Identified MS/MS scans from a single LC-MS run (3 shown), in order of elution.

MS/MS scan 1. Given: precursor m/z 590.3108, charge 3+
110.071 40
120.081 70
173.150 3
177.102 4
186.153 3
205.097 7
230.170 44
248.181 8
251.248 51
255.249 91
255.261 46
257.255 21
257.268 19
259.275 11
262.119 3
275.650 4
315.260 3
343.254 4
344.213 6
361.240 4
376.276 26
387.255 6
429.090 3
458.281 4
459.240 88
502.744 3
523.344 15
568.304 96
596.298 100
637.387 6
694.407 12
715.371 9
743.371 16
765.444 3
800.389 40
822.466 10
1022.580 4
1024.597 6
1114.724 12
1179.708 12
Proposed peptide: [TMT6plex]-NN[Deamidated]HFGFGAGNFK[TMT6plex]
Posterior probability: 98%
Could also be: none found
Chemical formula: C76[13C]8H119N19[15N]2O21
Calculated mass: 1767.9098 Da
Residues whose order the peaks leave open: none
Annotated peaks: 596.298 b3, 568.304 a3, 459.240 b2, 120.081 F immonium, 230.170 cleaved tag, 110.071 H immonium, 800.389 b5, 376.276 y1, 743.371 b4, 523.344 y2, 694.407 y4, 822.466 y6, 715.371 a4, 205.097 internal FG, 344.213 b1, 637.387 y3, 177.102 internal FG-CO, 765.444 y5, 262.119 internal NF, 502.744 b7^2

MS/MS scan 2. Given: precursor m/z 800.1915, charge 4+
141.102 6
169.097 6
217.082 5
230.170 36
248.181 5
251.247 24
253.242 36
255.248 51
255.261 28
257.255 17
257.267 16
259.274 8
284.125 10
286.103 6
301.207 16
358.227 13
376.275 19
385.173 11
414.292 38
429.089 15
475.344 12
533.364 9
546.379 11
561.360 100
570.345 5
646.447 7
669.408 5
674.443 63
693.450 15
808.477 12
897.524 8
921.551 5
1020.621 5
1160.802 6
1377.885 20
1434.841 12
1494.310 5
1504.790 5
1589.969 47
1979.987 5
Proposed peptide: [TMT6plex]-ALFIPADMSSESEPDK[TMT6plex]VIDFAVK[TMT6plex] selected as M+1
Posterior probability: 99%
Could also be: none found
Chemical formula: C137[13C]12H237N28[15N]3O43S
Calculated mass: 3195.7346 Da
Residues whose order the peaks leave open: P5-E13, P14-D15, V17-I18
Annotated peaks: 561.360 b3, 674.443 b4, 1589.969 y10, 414.292 b2, 230.170 cleaved tag, 1377.885 y8, 376.275 y1, 301.207 b1, 693.450 y4, 475.344 y2, 808.477 y5, 546.379 y3, 284.125 internal PAD, 533.364 a3, 897.524 internal PDK[TMT6plex]VID, 646.447 a4, 141.102 internal PA-CO, 169.097 internal PA, 669.408 internal PDK[TMT6plex]V, 1020.621 y7, 217.082 internal SE, 570.345 internal PDK[TMT6plex]

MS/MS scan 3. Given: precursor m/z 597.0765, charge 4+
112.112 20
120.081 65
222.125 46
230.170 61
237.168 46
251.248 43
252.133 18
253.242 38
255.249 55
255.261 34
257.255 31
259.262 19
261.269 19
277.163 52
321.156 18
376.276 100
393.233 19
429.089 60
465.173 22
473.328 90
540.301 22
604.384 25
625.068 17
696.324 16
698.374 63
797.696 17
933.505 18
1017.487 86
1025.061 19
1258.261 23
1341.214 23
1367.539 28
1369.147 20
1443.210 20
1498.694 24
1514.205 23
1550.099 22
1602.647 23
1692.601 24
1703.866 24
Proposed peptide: [TMT6plex]-YFGTFGDLSTPAAIAGNPK[TMT6plex]
Posterior probability: 85%
Could also be: none found
Chemical formula: C105[13C]8H171N23[15N]2O31
Calculated mass: 2384.2782 Da
Residues whose order the peaks leave open: G3-T4, F5-D7, L8-N17
Annotated peaks: 376.276 y1, 473.328 y2, 1017.487 b7, 120.081 F immonium, 698.374 b4, 230.170 cleaved tag, 237.168 y2^2, 540.301 b2, 393.233 b1

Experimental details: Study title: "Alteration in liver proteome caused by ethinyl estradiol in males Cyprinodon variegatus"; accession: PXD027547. This one is from Cyprinodon variegatus. Sample conditions: run type: fraction series; material: liver; sex: male; TMT mix: 5 ethinyl estradiol 100 ng/L pools and 5 solvent control (DMSO) pools; time: 7 days exposure. Proteins were digested with trypsin. The instrument in this experiment was LTQ Orbitrap Elite.